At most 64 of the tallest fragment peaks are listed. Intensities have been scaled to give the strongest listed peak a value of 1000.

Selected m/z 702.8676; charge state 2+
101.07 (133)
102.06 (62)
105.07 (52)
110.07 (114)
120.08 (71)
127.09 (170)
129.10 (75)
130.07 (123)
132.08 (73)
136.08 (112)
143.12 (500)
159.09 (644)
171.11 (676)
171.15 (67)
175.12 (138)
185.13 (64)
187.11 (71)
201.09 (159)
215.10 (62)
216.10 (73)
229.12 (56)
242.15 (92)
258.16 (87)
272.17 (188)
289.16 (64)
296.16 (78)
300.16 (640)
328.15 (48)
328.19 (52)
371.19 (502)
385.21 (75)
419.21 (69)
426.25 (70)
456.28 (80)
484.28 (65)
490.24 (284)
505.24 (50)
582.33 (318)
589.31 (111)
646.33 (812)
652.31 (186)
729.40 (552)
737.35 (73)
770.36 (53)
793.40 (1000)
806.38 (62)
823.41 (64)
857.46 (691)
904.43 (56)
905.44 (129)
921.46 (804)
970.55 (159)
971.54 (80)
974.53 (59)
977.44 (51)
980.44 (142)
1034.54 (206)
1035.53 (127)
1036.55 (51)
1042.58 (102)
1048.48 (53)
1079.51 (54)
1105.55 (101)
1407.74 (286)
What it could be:
1) AVEALQFGVAM(ox)PR (confidence 0.99)
PTMs: oxidation on M11
Calculated mass: 1403.7231 Da
Mass error: -1.8 ppm
Explained intensity: 68%
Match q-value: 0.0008
Annotation:
101.07 (133) imm(Q)
102.06 (62) imm(E)
105.07 (52) ?
110.07 (114) ?
120.08 (71) imm(F)
127.09 (170) ?
129.10 (75) ?
130.07 (123) ?
132.08 (73) ?
136.08 (112) ?
143.12 (500) a2
159.09 (644) ?
171.11 (676) b2
171.15 (67) ?
175.12 (138) y1
185.13 (64) AL internal
187.11 (71) ?
201.09 (159) EA internal
215.10 (62) ?
216.10 (73) ?
229.12 (56) VE internal
242.15 (92) LQ internal
258.16 (87) ?
272.17 (188) y2
289.16 (64) ?
296.16 (78) ?
300.16 (640) b3
328.15 (48) ?
328.19 (52) ?
371.19 (502) b4
385.21 (75) ?
419.21 (69) y3
426.25 (70) ?
456.28 (80) a5
484.28 (65) b5
490.24 (284) y4
505.24 (50) ?
582.33 (318) y6-CH4SO
589.31 (111) y5
646.33 (812) y6
652.31 (186) ?
729.40 (552) y7-CH4SO
737.35 (73) ?
770.36 (53) ?
793.40 (1000) y7
806.38 (62) ?
823.41 (64) ?
857.46 (691) y8-CH4SO
904.43 (56) y8-NH3
905.44 (129) ?
921.46 (804) y8
970.55 (159) ?
971.54 (80) ?
974.53 (59) ?
977.44 (51) ?
980.44 (142) ?
1034.54 (206) y9
1035.53 (127) ?
1036.55 (51) ?
1042.58 (102) ?
1048.48 (53) ?
1079.51 (54) ?
1105.55 (101) ?
1407.74 (286) ?

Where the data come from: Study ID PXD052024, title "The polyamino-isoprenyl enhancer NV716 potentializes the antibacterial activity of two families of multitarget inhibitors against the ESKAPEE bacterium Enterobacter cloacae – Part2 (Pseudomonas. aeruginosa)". Origin (species): Pseudomonas aeruginosa BWHPSA046. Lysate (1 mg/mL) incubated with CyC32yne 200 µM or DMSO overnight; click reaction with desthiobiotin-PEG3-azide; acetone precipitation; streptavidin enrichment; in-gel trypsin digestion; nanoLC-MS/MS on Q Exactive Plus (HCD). Recorded for this sample: strain: PAO1; material: total cell lysate; extract: streptavidin enrichment of desthiobiotin-clicked proteins. For digestion, trypsin was used. The peptides were measured on Q Exactive Plus. Fragment m/z values are singly charged equivalents where a charge could be assigned, and as recorded otherwise.